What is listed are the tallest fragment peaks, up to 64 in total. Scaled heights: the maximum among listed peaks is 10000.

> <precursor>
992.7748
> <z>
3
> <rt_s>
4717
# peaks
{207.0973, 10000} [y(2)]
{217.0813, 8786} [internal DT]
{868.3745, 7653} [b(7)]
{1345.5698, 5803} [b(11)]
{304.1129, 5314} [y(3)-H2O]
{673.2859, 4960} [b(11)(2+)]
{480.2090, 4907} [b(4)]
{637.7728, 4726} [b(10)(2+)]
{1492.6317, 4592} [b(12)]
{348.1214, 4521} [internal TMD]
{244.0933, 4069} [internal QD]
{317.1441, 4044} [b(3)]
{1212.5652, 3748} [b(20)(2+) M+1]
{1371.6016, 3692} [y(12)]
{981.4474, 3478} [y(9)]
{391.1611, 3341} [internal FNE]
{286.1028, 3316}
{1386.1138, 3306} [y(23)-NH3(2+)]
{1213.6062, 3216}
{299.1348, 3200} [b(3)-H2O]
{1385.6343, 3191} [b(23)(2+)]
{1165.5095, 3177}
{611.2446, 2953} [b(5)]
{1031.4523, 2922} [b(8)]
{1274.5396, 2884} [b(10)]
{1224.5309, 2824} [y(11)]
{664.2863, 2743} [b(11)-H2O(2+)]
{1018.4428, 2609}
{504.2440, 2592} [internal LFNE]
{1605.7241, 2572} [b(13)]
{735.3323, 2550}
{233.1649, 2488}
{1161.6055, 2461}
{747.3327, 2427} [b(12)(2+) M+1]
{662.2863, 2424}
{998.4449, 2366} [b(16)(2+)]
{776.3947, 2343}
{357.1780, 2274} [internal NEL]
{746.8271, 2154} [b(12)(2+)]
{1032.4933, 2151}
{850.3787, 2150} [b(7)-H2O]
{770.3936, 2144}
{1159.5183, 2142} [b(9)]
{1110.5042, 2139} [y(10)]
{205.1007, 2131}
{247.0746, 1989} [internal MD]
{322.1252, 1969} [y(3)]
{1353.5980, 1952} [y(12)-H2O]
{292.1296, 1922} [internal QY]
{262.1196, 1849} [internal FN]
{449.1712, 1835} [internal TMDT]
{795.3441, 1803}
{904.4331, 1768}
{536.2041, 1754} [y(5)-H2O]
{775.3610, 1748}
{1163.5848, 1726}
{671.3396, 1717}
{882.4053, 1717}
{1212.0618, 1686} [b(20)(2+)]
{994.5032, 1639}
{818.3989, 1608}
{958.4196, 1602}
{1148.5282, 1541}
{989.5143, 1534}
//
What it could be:
#1 STQYMKEYQDAFLFNELKGETMDTS (fairly confident)
Formula: C130H194N30O46S2
Monoisotopic mass: 2975.3205 Da
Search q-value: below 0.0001
From protein: RuvB-like 2 (RUVBL2, Q9Y230)
Position in protein: 439-463
Organism: Homo sapiens
Precursor neutral mass: 2975.303 Da

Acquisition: Organism of origin: Homo sapiens. Sample conditions: strain: HEK293; material: cell lysate; extract: GFP-Trap affinity pull-down. Digestion was done with trypsin. Instrument: Q Exactive HF-X; fragmentation: HCD.